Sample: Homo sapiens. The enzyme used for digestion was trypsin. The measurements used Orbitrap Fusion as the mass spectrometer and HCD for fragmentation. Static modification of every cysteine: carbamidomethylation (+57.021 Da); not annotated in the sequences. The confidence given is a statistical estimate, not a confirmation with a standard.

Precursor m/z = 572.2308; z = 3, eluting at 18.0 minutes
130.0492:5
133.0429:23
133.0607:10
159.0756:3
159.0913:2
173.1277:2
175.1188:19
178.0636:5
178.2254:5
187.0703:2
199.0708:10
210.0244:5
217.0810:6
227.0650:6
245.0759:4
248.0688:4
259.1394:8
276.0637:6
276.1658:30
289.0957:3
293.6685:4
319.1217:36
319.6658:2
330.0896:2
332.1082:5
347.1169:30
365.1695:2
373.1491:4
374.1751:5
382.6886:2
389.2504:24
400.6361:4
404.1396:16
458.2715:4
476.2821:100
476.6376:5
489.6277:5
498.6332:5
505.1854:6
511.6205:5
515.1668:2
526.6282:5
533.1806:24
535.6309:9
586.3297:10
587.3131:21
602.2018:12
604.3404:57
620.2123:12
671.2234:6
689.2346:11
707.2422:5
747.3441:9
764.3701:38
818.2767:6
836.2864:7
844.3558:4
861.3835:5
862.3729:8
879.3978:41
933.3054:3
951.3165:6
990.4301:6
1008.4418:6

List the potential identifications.
#1 CWGESSEDCQSLTR 0.99

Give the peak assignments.
133.0429  a1
159.0756  internal GE-CO
159.0913  immonium W
175.1188  y1
187.0703  internal GE
199.0708  internal ES-H2O
217.0810  internal ES
227.0650  internal ED-H2O
245.0759  internal ED
248.0688  internal DC-CO
259.1394  y2-NH3
276.0637  internal DC
276.1658  y2
289.0957  internal CQ
293.6685  y5-H2O 2+
319.1217  a2
332.1082  internal SED
347.1169  b2
373.1491  internal WGE
374.1751  y6-NH3 2+
382.6886  y6 2+
389.2504  y3
404.1396  b3
458.2715  y4-H2O
476.2821  y4
505.1854  a4
515.1668  b4-H2O
533.1806  b4
586.3297  y5-H2O
587.3131  y5-NH3
602.2018  b5-H2O
604.3404  y5
620.2123  b5
689.2346  b6-H2O
707.2422  b6
747.3441  y6-NH3
764.3701  y6
818.2767  b7-H2O
836.2864  b7
861.3835  y7-H2O
862.3729  y7-NH3
879.3978  y7
933.3054  b8-H2O
951.3165  b8
990.4301  y8-H2O
1008.4418  y8

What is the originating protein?
Receptor tyrosine-protein kinase erbB-2 (ERBB2, P04626), residues 204 to 217.

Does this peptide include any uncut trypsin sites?
There are none.